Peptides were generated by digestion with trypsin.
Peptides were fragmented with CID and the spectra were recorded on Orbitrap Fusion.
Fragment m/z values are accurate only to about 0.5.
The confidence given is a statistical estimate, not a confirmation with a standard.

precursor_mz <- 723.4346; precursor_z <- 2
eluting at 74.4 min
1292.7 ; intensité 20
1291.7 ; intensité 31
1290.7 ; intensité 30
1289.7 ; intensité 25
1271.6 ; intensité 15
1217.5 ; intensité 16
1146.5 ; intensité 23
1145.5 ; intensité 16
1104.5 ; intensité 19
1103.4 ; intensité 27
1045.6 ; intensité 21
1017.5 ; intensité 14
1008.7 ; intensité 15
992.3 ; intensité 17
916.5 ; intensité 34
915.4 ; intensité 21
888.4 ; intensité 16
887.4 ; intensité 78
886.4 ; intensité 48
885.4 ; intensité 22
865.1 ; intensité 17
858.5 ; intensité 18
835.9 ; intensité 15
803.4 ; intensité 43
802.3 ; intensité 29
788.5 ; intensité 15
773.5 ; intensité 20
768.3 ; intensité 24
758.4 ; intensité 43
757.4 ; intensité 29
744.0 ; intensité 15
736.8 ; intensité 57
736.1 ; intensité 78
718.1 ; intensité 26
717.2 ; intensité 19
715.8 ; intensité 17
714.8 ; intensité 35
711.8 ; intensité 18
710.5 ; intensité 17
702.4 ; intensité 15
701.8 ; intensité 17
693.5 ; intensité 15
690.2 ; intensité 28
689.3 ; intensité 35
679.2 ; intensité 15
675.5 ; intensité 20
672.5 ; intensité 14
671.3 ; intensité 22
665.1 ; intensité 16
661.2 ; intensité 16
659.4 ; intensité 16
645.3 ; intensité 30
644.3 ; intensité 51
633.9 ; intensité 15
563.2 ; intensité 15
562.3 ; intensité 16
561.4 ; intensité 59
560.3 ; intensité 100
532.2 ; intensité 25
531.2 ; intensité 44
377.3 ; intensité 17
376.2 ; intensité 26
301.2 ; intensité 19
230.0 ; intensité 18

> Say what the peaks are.
y1 +K[TMT6plex] (376.2) | y3 +PS (560.3) | y4 +E (689.3) | y5 +I (802.3) | y6 +I (915.4) | y8 +TE (1145.5) | b1 +[TMT6plex]-A (301.2) | b3 +TE (531.2) | b4 +I (644.3) | b5 +I (757.4) | b6 +E (886.4) | y4-H2O (671.3) | prec-H2O 2+ (714.8)

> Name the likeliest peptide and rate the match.
[TMT6plex]-ATEIIEPSK[TMT6plex]
Est. probability: 99%

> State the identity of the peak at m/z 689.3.
m/z 689.3 is assigned as y4, that is, the last 4 residues (EPSK), charge 1+.

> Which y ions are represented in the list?
y1, y3, y4, y5, y6 and y8.

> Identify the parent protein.
Broad substrate specificity ATP-binding cassette transporter ABCG2 (ABCG2, Q9UNQ0), residues 315 to 323.

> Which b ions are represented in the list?
b1, b3, b4, b5 and b6.